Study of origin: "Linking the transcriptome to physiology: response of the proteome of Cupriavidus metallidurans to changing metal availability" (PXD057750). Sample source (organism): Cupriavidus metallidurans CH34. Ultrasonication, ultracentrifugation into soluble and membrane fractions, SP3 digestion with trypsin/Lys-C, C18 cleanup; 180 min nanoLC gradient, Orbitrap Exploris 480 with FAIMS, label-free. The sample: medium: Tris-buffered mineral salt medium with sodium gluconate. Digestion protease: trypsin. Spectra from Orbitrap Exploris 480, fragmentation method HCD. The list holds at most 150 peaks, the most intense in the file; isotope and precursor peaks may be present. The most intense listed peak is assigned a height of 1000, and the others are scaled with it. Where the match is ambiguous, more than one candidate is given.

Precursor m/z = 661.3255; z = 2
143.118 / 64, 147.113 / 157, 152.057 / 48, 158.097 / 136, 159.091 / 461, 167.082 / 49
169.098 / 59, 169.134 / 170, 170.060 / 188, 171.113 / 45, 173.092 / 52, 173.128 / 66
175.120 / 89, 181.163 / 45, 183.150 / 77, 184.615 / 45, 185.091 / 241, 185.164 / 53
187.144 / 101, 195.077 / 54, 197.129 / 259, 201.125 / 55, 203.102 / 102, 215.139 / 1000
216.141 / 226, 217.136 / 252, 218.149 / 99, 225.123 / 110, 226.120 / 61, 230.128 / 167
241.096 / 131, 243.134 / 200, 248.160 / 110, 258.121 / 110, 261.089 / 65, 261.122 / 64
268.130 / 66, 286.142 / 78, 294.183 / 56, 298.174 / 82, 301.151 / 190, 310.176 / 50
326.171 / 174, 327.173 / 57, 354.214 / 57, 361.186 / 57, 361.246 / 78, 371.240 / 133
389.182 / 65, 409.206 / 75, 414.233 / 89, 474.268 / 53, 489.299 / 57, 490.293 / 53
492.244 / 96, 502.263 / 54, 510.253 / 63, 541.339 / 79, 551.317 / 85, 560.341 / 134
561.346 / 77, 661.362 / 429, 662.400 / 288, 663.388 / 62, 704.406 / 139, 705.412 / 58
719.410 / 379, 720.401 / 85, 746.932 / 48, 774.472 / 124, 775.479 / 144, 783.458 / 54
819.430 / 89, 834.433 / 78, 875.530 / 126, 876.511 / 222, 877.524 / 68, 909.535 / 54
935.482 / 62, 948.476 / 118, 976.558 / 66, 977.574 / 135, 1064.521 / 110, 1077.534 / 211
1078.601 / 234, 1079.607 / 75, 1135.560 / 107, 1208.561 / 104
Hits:
- IMEEDYGIPVR (confidence 90%)
Modifications: none
Bond coverage: 8 of 10
Protein: Serine protein kinase (yeaG, Q1LGF4)
Position in protein: 156-166
Precursor neutral mass: 1320.636 Da
Stretches of unproven order: G7-I8, P9-V10
Identified fragments: 175.120: y1 | 217.136: a2 | 354.214: y3-17 | 371.240: y3 | 541.339: y5 | 704.406: y6 | 705.412: y6+i | 819.430: y7 | 948.476: y8 | 1077.534: y9 | 1208.561: y10
Apparently also in the isolation window: EITTTITAQITK (2+), giving 147.113: y1 | 243.134: b2 | 248.160: y2 | 361.246: y3 | 489.299: y4 | 560.341: y5 | 774.472: y7